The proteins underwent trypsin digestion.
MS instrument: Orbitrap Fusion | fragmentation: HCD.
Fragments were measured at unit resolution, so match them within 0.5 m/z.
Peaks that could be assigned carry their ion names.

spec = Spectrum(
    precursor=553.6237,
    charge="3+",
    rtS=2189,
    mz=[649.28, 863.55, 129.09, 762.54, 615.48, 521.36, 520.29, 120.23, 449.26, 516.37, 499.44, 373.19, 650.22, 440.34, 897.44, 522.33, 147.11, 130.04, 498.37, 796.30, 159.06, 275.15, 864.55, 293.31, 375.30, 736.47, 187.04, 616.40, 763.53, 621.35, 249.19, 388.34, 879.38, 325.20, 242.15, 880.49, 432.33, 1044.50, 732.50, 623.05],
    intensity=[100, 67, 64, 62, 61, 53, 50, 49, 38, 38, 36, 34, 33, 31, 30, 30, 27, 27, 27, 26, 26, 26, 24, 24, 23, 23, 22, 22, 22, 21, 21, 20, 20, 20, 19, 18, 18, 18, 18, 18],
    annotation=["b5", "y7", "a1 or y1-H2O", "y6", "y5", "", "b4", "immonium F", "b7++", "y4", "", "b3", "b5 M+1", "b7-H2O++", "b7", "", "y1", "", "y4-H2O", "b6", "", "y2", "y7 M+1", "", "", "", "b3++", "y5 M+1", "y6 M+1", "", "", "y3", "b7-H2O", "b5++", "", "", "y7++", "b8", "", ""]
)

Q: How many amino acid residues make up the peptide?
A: Residue count: 13.

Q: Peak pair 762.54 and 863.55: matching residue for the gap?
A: Gap 101.01: threonine (T), residue mass 101.05.

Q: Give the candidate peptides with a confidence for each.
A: RTDM(ox)EFTFVQLKK
ID confidence: confident
Other possibilities: nothing close

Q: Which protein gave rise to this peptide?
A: Keratin, type II cytoskeletal 80 (KRT80, Q6KB66), residues 178 to 190.

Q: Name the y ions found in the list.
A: y1, y2, y3, y4, y5, y6 and y7.

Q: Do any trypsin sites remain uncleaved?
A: The enzyme failed to cut after R1 and K12, giving a count of 2.